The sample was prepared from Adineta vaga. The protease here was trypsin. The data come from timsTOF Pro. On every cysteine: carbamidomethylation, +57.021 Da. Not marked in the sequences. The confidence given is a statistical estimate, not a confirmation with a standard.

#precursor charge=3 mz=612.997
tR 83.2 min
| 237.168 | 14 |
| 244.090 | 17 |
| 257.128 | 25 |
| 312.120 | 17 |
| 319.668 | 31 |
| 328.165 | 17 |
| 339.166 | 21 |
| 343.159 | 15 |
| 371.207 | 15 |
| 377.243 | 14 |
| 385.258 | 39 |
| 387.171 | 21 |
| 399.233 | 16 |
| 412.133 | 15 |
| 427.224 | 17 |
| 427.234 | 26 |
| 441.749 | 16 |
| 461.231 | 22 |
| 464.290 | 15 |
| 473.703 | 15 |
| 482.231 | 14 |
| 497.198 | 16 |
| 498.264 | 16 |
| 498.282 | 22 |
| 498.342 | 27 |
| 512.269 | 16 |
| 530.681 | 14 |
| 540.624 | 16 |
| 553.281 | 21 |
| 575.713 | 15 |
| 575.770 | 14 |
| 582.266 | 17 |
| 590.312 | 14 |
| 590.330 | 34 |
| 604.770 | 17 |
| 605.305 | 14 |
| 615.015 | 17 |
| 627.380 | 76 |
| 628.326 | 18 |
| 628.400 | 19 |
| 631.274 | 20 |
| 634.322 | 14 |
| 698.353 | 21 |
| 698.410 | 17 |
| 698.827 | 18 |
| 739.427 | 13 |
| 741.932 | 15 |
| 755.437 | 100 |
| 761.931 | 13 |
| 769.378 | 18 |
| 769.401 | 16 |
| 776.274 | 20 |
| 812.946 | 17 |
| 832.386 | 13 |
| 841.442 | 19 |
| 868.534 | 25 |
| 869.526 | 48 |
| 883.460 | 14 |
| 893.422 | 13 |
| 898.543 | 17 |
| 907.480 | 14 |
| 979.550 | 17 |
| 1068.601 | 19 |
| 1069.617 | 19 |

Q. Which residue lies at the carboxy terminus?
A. It is arginine (R).

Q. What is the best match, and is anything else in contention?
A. AANAVAAAEAELQELPLR [99%]

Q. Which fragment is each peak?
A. 755.437: y6; 627.380: y5; 385.258: y3; 590.330: y10-H2O++; 498.342: y4; 427.234: b5; 257.128: b3; 868.534: y7; 1068.601: y9; 769.378: b9; 979.550: y8-H2O; 328.165: b4; 498.264: b6; 399.233: a5; 343.159: int AAAE; 883.460: y17++

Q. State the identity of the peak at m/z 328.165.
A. m/z 328.165 is assigned as b4, that is, the first 4 residues (AANA), charge 1+.

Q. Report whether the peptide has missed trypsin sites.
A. Zero missed sites.

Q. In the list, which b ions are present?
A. b3, b4, b5, b6 and b9.